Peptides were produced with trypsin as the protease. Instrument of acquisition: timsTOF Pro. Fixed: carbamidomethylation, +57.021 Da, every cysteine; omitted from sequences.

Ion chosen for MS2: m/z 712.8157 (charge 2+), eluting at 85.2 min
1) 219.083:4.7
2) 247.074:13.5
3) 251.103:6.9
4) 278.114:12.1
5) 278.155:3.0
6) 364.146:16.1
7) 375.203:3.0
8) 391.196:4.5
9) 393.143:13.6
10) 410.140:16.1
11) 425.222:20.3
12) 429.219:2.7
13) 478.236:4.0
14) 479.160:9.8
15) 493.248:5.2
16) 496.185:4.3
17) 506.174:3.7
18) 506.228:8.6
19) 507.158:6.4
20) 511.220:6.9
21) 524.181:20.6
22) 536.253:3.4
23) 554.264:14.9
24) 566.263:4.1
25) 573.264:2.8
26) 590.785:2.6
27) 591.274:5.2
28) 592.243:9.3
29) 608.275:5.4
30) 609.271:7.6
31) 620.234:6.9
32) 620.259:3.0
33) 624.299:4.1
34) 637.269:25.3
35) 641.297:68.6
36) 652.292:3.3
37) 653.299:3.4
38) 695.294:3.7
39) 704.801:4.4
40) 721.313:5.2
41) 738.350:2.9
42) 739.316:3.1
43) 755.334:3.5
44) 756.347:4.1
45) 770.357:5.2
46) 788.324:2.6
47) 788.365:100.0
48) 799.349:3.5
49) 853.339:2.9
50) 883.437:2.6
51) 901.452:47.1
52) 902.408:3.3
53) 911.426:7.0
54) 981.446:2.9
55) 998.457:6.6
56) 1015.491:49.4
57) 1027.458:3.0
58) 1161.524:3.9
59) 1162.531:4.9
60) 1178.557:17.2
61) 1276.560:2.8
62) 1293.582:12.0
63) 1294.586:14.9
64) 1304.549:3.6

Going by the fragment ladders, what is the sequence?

The precursor's neutral mass is 1423.617 Da, given m/z 712.8157 and charge 2+.

y-ion series, C-terminus onward, starting at 19.018 (water plus a proton):
y2 278.155: +259.137 = a gap, perhaps K + M
y3 425.222: +147.067 = F
y4 554.264: +129.042 = E
y5 641.297: +87.033 = S
y6 788.365: +147.068 = F
y7 901.452: +113.087 = L/I
y8 1015.491: +114.039 = N
y9 1178.557: +163.066 = Y
y10 1293.582: +115.025 = D
The whole peptide (MH+) lies 131.04 above the last y ion, matching M

b ions: N-terminus first, starting mass one proton (1.007):
b2 247.074: +246.067 = a gap, perhaps D + M
b3 410.140: +163.066 = Y
b4 524.181: +114.041 = N
b5 637.269: +113.088 = L/I

Combined: MDYNLFSEF[259.137 Da]. These steps give only the mass of each gap. Each L may be isoleucine.

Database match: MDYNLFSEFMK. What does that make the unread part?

Gap 259.137 -> MK (259.135)
Its calculated mass is 1423.615 Da, and the precursor gives 1423.617.

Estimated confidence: almost certain
What each peak is: 219.083: a2; 247.074: b2; 278.114: int YN; 278.155: y2; 375.203: int NLF; 391.196: int YNL; 393.143: int DYN; 410.140: b3; 425.222: y3; 496.185: a4; 506.174: b4-H2O; 506.228: int DYNL; 507.158: b4-NH3; 511.220: int FSEF; 524.181: b4; 536.253: y4-H2O; 554.264: y4; 609.271: a5; 620.234: b5-NH3; 637.269: b5; 641.297: y5; 770.357: y6-H2O; 788.365: y6; 883.437: y7-H2O; 901.452: y7; 998.457: y8-NH3; 1015.491: y8; 1161.524: y9-NH3; 1162.531: y9-NH3 iso1; 1178.557: y9; 1276.560: y10-NH3; 1293.582: y10; 1294.586: y10 iso1